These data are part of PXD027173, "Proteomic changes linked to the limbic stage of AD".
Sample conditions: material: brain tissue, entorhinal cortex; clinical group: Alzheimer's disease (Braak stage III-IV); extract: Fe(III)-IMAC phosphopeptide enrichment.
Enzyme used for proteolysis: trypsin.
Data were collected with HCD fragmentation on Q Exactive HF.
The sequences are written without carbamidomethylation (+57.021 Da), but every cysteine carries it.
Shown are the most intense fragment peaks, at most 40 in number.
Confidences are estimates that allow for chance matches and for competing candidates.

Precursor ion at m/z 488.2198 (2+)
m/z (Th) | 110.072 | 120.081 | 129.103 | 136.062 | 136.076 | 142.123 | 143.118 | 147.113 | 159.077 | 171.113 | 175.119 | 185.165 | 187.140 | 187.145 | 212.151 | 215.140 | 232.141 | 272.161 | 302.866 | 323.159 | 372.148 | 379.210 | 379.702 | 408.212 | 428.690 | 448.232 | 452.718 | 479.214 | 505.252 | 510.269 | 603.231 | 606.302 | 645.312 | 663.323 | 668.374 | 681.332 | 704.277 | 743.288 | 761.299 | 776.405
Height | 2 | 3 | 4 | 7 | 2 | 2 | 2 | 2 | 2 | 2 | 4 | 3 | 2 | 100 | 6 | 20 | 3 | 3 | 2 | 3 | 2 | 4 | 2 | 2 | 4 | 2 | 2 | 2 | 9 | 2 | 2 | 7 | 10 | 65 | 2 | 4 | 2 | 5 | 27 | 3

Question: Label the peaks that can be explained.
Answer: 175.119 -> y1 +R, 232.141 -> y2 +G, 379.210 -> y3 +F, 603.231 -> y5 +GS[Phospho], 704.277 -> y6 +T, 761.299 -> y7 +G, 215.140 -> b2 +TL, 272.161 -> b3 +G, 448.232 -> y4-H3PO4, 505.252 -> y5-H3PO4, 606.302 -> y6-H3PO4, 663.323 -> y7-H3PO4, 743.288 -> y7-H2O, 372.148 -> y7-H2O++, 776.405 -> y8-H3PO4, 428.690 -> y8-H2O++, 187.145 -> a2, 479.214 -> parent-H2O++, 143.118 -> internal-LG-CO, 159.077 -> internal-GT, 171.113 -> internal-LG, 120.081 -> immonium F

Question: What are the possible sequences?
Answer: TLGTGS[Phospho]FGR (0.99)

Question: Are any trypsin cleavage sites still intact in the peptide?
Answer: None present.

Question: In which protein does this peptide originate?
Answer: cAMP-dependent protein kinase catalytic subunit alpha (PRKACA, P17612), residues 49 to 57 (not unique: other genes encoding it, 1).